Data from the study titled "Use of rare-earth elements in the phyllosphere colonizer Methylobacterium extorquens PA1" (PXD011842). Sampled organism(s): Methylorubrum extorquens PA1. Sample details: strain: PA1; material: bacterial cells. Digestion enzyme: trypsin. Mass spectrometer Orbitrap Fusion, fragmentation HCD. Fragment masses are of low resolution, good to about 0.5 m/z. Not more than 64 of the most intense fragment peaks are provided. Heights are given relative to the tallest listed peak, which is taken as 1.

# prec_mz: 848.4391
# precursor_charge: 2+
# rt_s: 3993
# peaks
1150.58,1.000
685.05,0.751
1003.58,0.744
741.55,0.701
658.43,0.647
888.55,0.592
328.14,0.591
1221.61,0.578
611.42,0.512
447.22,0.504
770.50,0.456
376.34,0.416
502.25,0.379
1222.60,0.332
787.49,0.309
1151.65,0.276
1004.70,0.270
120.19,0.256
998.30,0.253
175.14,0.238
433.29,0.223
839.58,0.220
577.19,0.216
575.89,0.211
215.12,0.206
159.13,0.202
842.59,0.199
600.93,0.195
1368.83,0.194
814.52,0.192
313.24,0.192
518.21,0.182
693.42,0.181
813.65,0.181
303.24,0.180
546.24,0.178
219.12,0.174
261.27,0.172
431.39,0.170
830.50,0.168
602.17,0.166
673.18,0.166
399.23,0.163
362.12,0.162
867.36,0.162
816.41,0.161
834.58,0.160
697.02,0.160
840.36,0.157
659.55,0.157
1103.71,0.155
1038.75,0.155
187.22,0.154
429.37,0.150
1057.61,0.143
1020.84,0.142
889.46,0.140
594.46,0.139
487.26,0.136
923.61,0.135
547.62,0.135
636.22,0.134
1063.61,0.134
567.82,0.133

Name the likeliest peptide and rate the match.
VDLFAFDTEGVAQKR
Probability: 99%

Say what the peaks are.
1150.58 → y10
685.05 → y12(2+)
1003.58 → y9
741.55 → y13(2+)
658.43 → y6
888.55 → y8
328.14 → b3
1221.61 → y11
611.42 → y11(2+)
502.25 → y4
1222.60 → y11+i
787.49 → y7
1151.65 → y10+i
1004.70 → y9+i
120.19 → immonium F
175.14 → y1
839.58 → precursor-18(2+)
575.89 → y10(2+)
215.12 → b2
1368.83 → y12
693.42 → b6
303.24 → y2
546.24 → b5
431.39 → y3
659.55 → y6+i
187.22 → a2
889.46 → y8+i

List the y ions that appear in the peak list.
y1, y2, y3, y4, y6, y7, y8, y9, y10, y11, y12 and y13.

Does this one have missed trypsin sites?
The count is 1, after K14.